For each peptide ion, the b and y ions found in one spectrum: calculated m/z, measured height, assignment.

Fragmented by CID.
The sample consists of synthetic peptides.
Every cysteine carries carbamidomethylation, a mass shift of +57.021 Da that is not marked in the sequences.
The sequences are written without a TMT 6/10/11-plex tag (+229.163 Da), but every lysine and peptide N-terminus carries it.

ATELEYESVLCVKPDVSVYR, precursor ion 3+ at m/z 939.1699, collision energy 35
[
301.207 | 3% <b1>
338.182 | 2% <y2>
402.255 | 2% <b2>
437.251 | 2% <y3>
524.283 | 4% <y4>
531.298 | 14% <b3>
596.848 | 9% <y8++>
623.351 | 72% <y5>
644.382 | 12% <b4>
646.382 | 7% <y9++>
726.398 | 11% <y10++>
738.378 | 3% <y6>
773.424 | 46% <b5>
782.940 | 18% <y11++>
832.474 | 8% <y12++>
835.431 | 40% <y7>
875.990 | 17% <y13++>
991.039 | 39% <b13++>
1022.043 | 10% <y15++>
1039.566 | 2% <b14++>
1065.530 | 16% <b7>
1086.564 | 6% <y16++>
1097.079 | 100% <b15++>
1143.106 | 16% <y17++>
1146.614 | 7% <b16++>
1152.562 | 10% <b8>
1190.130 | 4% <b17++>
1192.689 | 10% <y8>
1207.627 | 5% <y18++>
1239.664 | 3% <b18++>
1251.631 | 7% <b9>
1258.151 | 10% <y19++>
1291.757 | 9% <y9>
1321.195 | 18% <b19++>
1364.715 | 9% <b10>
1451.788 | 15% <y10>
1524.745 | 2% <b11>
1564.872 | 5% <y11>
1623.814 | 3% <b12>
1663.940 | 2% <y12>
1750.972 | 2% <y13>
]

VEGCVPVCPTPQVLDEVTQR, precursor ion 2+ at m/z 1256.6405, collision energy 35
[
404.225 | 1% <y3>
458.281 | 11% <b2>
503.294 | 5% <y4>
515.303 | 7% <b3>
632.336 | 31% <y5>
675.333 | 52% <b4>
747.363 | 12% <y6>
771.883 | 1% <y13++>
774.402 | 63% <b5>
860.447 | 8% <y7>
869.943 | 3% <y15++>
871.455 | 7% <b6>
919.477 | 1% <y16++>
959.516 | 5% <y8>
970.523 | 24% <b7>
1087.574 | 1% <y9>
1092.525 | 2% <y19++>
1130.554 | 21% <b8>
1184.627 | 35% <y10>
1227.606 | 1% <b9>
1285.675 | 5% <y11>
1328.654 | 14% <b10>
1382.727 | 44% <y12>
1542.758 | 24% <y13>
1553.765 | 3% <b12>
1641.827 | 4% <y14>
1652.834 | 5% <b13>
1738.879 | 100% <y15>
1765.918 | 3% <b14>
1837.948 | 6% <y16>
1880.945 | 13% <b15>
1997.978 | 1% <y17>
]

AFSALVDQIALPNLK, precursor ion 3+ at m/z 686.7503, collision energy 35
[
350.731 | 15% <y4++>
376.276 | 9% <y1>
407.273 | 6% <y5++>
489.360 | 4% <y2>
603.403 | 4% <y3>
700.456 | 100% <y4>
719.429 | 4% <b5>
813.540 | 13% <y5>
818.497 | 7% <b6>
884.577 | 15% <y6>
1061.583 | 4% <b8>
1245.704 | 2% <b10>
1358.788 | 6% <b11>
]